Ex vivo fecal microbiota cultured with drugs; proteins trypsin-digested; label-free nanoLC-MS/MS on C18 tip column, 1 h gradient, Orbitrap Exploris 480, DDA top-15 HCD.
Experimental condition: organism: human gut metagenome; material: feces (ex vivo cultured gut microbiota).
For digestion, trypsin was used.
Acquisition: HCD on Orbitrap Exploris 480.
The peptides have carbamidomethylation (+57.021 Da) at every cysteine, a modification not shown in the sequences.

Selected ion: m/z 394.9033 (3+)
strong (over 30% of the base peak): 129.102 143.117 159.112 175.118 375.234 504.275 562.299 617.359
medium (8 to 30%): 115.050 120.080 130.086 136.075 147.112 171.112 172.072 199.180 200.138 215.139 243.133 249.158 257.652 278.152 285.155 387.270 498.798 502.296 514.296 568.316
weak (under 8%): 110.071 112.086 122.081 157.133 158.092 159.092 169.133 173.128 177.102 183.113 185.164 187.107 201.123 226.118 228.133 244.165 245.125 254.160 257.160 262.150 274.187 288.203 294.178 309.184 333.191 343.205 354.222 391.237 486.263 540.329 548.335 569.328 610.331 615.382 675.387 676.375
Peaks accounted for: [(112.086, "imm R-NH3"), (158.092, "y1-NH3"), (159.112, "a2"), (175.118, "y1"), (187.107, "b2"), (257.160, "y2-NH3"), (274.187, "y2"), (343.205, "b3"), (387.270, "y3"), (498.798, "y8++"), (502.296, "y4"), (548.335, "y9++"), (568.316, "b5"), (615.382, "y5")]
Peptide candidates:
#1 SVRPQLDLVR, probability 0.99
Chemical formula: C51H91N17O15; Calculated mass: 1181.6881 Da; Explained intensity: 18%; Bonds covered: 8 of 9; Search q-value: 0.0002; Measured neutral mass: 1181.688 Da; Stretches of unproven order: P4-Q5